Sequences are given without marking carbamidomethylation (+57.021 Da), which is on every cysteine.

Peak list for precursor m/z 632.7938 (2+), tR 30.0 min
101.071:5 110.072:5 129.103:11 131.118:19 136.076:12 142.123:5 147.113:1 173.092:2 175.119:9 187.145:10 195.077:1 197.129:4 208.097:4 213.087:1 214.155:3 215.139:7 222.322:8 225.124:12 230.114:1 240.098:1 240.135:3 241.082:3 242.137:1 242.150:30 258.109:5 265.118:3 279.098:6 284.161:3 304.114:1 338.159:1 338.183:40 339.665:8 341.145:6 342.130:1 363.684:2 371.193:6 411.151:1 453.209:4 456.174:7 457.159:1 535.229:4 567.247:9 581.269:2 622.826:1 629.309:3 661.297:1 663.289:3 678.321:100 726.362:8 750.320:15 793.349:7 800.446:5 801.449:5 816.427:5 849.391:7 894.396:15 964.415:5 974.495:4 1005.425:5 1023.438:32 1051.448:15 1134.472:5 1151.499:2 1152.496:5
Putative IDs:
  IQETDPGADYR: 99%
PTMs: none
Molecular formula: C53H81N15O21
Calculated mass: 1263.5731 Da
Mass error: -0.1 ppm
Bond coverage: 9 of 10
Protein match: Golgi apparatus protein 1 (GLG1, Q92896)
Location: 488-498
Species: Homo sapiens
Fragment assignments:
101.071 5 imm. Q
110.072 5 ?
129.103 11 ?
131.118 19 ?
136.076 12 imm. Y
142.123 5 ?
147.113 1 ?
173.092 2 ?
175.119 9 y1
187.145 10 ?
195.077 1 ?
197.129 4 ?
208.097 4 ?
213.087 1 int. DP
214.155 3 a2
215.139 7 ?
222.322 8 ?
225.124 12 b2-NH3
230.114 1 int. QE-CO
240.098 1 int. QE-H2O
240.135 3 ?
241.082 3 ?
242.137 1 ?
242.150 30 b2
258.109 5 int. QE
265.118 3 ?
279.098 6 int. DY
284.161 3 ?
304.114 1 ?
338.159 1 ?
338.183 40 y2
339.665 8 y6^2
341.145 6 int. DPGA
342.130 1 ?
363.684 2 ?
371.193 6 b3
411.151 1 ?
453.209 4 y3
456.174 7 ?
457.159 1 ?
535.229 4 ?
567.247 9 y10-H2O^2
581.269 2 y5
622.826 1 ?
629.309 3 ?
661.297 1 y6-NH3
663.289 3 ?
678.321 100 y6
726.362 8 ?
750.320 15 ?
793.349 7 y7
800.446 5 ?
801.449 5 ?
816.427 5 ?
849.391 7 ?
894.396 15 y8
964.415 5 ?
974.495 4 ?
1005.425 5 y9-H2O
1023.438 32 y9
1051.448 15 ?
1134.472 5 y10-NH3
1151.499 2 y10
1152.496 5 ?

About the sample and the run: The sample was prepared from Homo sapiens. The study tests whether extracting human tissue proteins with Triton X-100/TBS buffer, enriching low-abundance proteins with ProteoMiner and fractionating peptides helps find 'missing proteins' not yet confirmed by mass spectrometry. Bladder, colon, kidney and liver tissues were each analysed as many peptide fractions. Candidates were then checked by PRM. Experimental condition: material: bladder tissue; method: LC-MS/MS, Q Exactive HF. Fragmentation: HCD.